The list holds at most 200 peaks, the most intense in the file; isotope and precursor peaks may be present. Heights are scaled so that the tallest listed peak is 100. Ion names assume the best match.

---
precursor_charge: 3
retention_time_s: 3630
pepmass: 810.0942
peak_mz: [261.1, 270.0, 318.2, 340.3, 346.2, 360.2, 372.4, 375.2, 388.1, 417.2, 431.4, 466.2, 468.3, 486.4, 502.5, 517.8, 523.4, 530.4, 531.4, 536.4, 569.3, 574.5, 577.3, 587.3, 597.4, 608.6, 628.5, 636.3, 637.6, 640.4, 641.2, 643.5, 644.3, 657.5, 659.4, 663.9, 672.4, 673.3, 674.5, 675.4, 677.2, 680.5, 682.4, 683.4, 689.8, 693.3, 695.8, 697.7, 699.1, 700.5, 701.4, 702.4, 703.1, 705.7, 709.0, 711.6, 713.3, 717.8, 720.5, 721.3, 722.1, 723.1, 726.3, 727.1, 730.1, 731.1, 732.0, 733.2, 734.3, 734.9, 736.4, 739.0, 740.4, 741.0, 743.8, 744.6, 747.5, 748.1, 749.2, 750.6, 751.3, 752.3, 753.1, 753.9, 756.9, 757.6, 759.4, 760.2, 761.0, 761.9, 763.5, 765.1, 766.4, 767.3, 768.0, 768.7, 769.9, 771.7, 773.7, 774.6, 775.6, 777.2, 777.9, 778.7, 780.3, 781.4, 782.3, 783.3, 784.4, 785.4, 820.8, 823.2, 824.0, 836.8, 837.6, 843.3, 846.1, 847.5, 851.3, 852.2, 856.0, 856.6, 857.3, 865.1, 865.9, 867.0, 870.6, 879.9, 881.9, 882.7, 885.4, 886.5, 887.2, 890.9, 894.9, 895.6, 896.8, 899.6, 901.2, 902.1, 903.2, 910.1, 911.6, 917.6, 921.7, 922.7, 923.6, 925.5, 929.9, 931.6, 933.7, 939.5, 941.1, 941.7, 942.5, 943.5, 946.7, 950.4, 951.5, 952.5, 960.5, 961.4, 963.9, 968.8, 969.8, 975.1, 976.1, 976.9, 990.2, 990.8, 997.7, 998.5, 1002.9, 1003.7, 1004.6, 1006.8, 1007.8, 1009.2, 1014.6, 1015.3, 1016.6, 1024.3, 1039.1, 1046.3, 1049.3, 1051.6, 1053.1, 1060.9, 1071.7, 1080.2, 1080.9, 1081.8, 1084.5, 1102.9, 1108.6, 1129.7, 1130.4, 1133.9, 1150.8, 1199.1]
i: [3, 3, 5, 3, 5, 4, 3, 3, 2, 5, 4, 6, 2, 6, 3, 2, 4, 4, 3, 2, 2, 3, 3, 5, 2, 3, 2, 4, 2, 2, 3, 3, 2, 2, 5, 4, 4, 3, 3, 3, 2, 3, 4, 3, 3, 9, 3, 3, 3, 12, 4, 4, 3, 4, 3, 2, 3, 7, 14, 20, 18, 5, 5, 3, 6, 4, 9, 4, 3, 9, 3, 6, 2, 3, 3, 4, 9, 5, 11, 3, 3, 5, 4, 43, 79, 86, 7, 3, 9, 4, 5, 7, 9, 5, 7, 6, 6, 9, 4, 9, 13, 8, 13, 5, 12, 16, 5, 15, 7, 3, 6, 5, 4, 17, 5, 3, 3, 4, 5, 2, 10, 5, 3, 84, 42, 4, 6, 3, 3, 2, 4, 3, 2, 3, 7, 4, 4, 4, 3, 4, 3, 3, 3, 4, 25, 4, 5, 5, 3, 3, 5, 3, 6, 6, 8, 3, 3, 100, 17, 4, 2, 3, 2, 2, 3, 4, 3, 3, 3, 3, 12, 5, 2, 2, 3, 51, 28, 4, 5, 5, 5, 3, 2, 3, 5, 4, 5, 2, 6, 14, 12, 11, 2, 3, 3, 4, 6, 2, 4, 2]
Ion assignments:
y13²⁺: 693.3
y14²⁺ +G: 721.3
y16²⁺ +TE: 836.8
y17²⁺ +G: 865.1
y18²⁺ +I: 921.7
y19²⁺ +G: 950.4
y20²⁺ +L: 1006.8
y21²⁺ +M[+15.9949]: 1080.2
y21³⁺: 720.5
y22³⁺ +V: 753.9
b4: 417.2
b5 +L: 530.4
b6 +G: 587.3
b7 +I: 700.5
b8 +G: 757.6
y17-H2O²⁺: 856.0
y20-H2O²⁺: 997.7
y23³⁺ or y15-H2O²⁺: 777.2
b7 iso1: 701.4
Possible sequences: {"VAVM[+15.9949]LGIGTEGPHVGVVQASEHPK": "near certain, 99%"}
Monoisotopic mass: 2427.2580 Da | Error: +1.1 ppm | Explained intensity: 36% | Cleavages seen: 9 of 23 | Protein: Cochlin (COCH, O42163) | Protein positions: 188-211 | Observed mass: 2427.261 Da | Order not shown by the fragments: V1-A2, T9-E10, P12-K24

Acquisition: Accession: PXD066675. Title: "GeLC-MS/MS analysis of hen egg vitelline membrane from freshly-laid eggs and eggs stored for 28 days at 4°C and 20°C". The sample was sourced from Gallus gallus. Recorded for this sample: strain: Lohmann Tradition laying hens; material: egg vitelline membrane; time: 0 days (freshly laid); treatment: none (freshly laid). Proteins were digested with trypsin. What were the spectra measured on? LTQ Orbitrap Velos. Expect fragment mass errors of up to 0.5 m/z.